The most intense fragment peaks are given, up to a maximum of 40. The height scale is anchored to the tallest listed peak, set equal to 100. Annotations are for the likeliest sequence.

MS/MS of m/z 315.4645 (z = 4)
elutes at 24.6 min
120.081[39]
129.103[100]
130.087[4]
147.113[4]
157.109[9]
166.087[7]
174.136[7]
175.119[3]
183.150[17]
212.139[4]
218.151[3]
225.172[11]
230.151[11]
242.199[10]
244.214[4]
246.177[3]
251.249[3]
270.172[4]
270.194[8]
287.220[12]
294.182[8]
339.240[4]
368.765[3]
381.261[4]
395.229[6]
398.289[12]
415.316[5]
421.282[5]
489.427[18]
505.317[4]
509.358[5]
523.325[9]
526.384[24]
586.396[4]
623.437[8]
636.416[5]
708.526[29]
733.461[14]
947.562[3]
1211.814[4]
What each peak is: 166.087 y1, 294.182 y2, 395.229 y3, 523.325 y4, 636.416 y5, 733.461 y6, 270.194 b2, 398.289 b3, 526.384 b4, 623.437 b5, 368.765 b6++, 246.177 b6+++, 505.317 y4-H2O, 381.261 b3-NH3, 509.358 b4-NH3, 242.199 a2, 339.240 KPI internal, 120.081 imm(F)
Best candidate: RIKKPIKTKF (99%)
Modifications: none
Calculated mass: 1257.8285 Da
Mass error: +0.3 ppm
Intensity explained: 40%
Source protein: Formin-like protein 3 (FMNL3, Q8IVF7)
Protein positions: 560-569
Species: Homo sapiens
Measured neutral mass: 1257.829 Da
Residues whose order the peaks leave open: R1-I2

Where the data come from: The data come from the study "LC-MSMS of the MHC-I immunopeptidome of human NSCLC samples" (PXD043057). The origin of the sample is Homo sapiens. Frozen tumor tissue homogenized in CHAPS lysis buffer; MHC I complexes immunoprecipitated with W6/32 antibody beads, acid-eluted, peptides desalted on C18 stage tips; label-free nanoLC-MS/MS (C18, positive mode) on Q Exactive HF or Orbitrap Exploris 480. Note that the peptides were measured with no protease digestion.